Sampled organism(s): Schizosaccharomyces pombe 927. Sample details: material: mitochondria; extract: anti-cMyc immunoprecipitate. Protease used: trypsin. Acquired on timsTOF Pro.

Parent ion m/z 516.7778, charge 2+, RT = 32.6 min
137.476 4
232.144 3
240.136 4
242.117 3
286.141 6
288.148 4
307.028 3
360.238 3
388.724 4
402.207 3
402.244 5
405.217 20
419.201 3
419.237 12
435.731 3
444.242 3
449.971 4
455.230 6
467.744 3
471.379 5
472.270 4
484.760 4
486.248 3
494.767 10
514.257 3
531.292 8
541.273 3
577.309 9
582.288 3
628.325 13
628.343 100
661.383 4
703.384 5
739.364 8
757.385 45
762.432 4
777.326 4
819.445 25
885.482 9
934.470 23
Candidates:
#1 FKEPEVQR [very strong, 99%]
Mods: none; Calculated monoisotopic mass: 1031.5400 Da; Precursor mass error: +1.0 ppm; Explained intensity: 52%; Backbone bonds with an ion: 5 of 7; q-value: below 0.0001; Protein: Iron-sulfur cluster biogenesis chaperone, mitochondrial (ssc1, P22774); Species: Schizosaccharomyces pombe; Residues whose order the peaks leave open: V6-R8
Identified fragments: 402.244 y3; 405.217 b3; 514.257 y4-NH3; 531.292 y4; 628.343 y5; 739.364 y6-H2O; 757.385 y6; 885.482 y7